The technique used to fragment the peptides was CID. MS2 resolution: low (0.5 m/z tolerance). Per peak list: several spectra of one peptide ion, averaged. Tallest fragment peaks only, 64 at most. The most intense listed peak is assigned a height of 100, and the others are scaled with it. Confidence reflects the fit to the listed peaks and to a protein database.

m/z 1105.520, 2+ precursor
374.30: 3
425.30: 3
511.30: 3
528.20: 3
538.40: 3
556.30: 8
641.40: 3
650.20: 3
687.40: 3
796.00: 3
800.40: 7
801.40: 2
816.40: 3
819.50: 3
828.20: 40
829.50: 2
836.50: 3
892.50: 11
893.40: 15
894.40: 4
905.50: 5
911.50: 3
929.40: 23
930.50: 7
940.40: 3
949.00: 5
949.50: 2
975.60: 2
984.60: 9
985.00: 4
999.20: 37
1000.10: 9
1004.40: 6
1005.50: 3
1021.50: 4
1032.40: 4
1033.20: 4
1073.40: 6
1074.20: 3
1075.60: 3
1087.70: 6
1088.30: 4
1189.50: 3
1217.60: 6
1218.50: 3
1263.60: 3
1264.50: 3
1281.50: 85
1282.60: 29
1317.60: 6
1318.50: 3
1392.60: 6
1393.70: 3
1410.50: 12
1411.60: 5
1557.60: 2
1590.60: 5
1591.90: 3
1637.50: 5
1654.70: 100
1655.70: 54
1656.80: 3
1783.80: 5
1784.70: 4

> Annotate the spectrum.
y3+ +NLK at 374.30, y5+ +M[Oxidation]E at 650.20, y8+ +GGE at 893.40, y9+ +Q at 1021.50, y9++ at 511.30, y11+ +PY at 1281.50, y11++ at 641.40, y12+ +E at 1410.50, y13+ +F at 1557.60, y14+ +P at 1654.70, y14++ at 828.20, y15+ +E at 1783.80, y15++ at 892.50, y16++ +L at 949.00, y17++ +A at 984.60, b5+ at 556.30, b7+ +PF at 800.40, b8+ +E at 929.40, b10+ +PY at 1189.50, b11+ +Q at 1317.60, y9-NH3+ at 1004.40, y11-H2O+ at 1263.60, y11-NH3+ at 1264.50, y12-H2O+ at 1392.60, b5-H2O+ at 538.40, b8-H2O+ at 911.50, a5+ at 528.20, b7+ 13C at 801.40, y8+ 13C at 894.40, b8+ 13C at 930.50, y9-NH3+ 13C at 1005.50, y11+ 13C at 1282.60, b11+ 13C at 1318.50, y12-H2O+ 13C at 1393.70, y12+ 13C at 1411.60, y14+ 13C at 1655.70, y15+ 13C at 1784.70

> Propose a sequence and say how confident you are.
LEALEPFEPYQGGEM[Oxidation]ENLK
Match probability: 0.99

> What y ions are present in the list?
y3, y5, y8, y9, y11, y12, y13, y14, y15, y16 and y17.

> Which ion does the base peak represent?
Ion y14+ is the peak at m/z 1654.70: the last 14 residues (PFEPYQGGEMENLK), charge 1+.

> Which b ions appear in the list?
b5, b7, b8, b10 and b11.

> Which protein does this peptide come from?
Aconitase-ribosomal protein bL21m fusion protein (aco2, Q9P7D4), residues 577 to 595.